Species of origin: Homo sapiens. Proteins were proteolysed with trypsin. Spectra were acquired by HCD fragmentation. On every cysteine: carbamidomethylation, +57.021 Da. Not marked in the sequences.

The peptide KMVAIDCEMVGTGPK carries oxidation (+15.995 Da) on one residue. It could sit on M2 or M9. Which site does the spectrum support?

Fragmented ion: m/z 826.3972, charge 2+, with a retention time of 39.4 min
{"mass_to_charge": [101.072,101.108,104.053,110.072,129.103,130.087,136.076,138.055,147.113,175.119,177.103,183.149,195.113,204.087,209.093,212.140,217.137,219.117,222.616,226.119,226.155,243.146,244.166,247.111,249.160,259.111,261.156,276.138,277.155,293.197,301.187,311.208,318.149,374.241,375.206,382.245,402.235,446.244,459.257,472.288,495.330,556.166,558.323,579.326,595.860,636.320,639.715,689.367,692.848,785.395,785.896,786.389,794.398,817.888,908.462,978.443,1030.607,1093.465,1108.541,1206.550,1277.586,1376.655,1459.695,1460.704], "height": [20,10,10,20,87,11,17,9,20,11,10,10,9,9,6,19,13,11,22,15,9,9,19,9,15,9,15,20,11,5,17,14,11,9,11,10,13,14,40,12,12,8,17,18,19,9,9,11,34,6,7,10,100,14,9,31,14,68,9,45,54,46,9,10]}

There is a fit between y10+ at 1093.465, y12+ at 1277.586 and y13+ at 1376.655 and M2, and none between y10+ at 1093.465, y12+ at 1277.586 and y13+ at 1376.655 and M9. The position is M2, as in KM[Oxidation]VAIDCEMVGTGPK.

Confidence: very strong
Ion assignments: 147.113 = y1+ | 244.166 = y2+ | 301.187 = y3+ | 402.235 = y4+ | 459.257 = y5+ | 558.323 = y6+ | 689.367 = y7+ | 978.443 = y9+ | 1093.465 = y10+ | 1206.550 = y11+ | 1277.586 = y12+ | 1376.655 = y13+ | 276.138 = b2+ | 375.206 = b3+ | 446.244 = b4+ | 129.103 = y1-H2O+ | 130.087 = y1-NH3+ | 226.155 = y2-H2O+ | 1459.695 = y14-CH4SO+ | 212.140 = b2-CH4SO+ | 259.111 = b2-NH3+ | 311.208 = b3-CH4SO+ | 382.245 = b4-CH4SO+ | 495.330 = b5-CH4SO+ | 101.108 = a1+ | 794.398 = precursor-CH4SO++ | 817.888 = precursor-NH3++ | 219.117 = int(M[Oxidation]V-CO) | 247.111 = int(M[Oxidation]V) | 318.149 = int(M[Oxidation]VA) | 104.053 = immonium M | 1460.704 = y14-CH4SO+ iso1